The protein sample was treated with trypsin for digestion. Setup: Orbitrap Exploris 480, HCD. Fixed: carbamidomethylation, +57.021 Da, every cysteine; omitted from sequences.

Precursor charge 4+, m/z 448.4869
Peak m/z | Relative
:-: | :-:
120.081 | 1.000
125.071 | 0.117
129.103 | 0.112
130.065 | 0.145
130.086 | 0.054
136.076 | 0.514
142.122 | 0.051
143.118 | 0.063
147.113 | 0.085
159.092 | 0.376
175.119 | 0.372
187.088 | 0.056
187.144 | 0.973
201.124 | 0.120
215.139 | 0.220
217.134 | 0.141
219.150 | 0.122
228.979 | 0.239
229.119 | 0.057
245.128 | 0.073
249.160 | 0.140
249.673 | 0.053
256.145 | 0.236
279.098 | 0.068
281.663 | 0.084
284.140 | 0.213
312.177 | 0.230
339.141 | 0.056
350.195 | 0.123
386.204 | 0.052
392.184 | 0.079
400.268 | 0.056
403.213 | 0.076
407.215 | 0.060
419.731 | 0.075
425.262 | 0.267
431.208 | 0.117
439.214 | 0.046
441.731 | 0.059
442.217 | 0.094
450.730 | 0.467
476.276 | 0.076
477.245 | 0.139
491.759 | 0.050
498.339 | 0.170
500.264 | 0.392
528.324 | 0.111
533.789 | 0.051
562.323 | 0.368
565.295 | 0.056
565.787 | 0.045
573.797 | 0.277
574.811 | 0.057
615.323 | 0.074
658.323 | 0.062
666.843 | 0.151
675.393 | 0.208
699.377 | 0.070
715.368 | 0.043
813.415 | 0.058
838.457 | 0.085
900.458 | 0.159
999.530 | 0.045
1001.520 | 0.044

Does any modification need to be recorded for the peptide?
The answer is no.

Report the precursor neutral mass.
Neutral mass: 1789.918 Da; formula: (m/z − 1.00728) × 4.

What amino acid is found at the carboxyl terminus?
R, arginine.

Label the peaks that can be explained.
  175.119 y1 +R
  312.177 y2 +H
  425.262 y3 +L
  562.323 y4 +H
  281.663 y4^2
  699.377 y5 +H
  350.195 y5^2
  813.415 y6 +N
  407.215 y6^2
  900.458 y7 +S
  450.730 y7^2
  999.530 y8 +V
  500.264 y8^2
  573.797 y9^2 +F
  666.843 y10^2 +W
  715.368 y11^2 +P
  477.245 y11^3
  215.139 b2 +TI
  441.731 y7-18^2
  442.217 y7-17^2
  491.759 y8-17^2
  565.295 y9-17^2
  658.323 y10-17^2
  187.144 a2
  217.134 int. FP-28
  245.128 int. FP
  256.145 int. PW-28
  284.140 int. PW
  339.141 int. SNH
  431.208 int. FPW
  120.081 Imm-F
  159.092 Imm-W

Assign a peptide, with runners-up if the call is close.
TIFPWFVSNHHLHR (0.99)

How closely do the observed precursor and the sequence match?
The theoretical m/z is 448.4864, which gives an error of +1.1 ppm.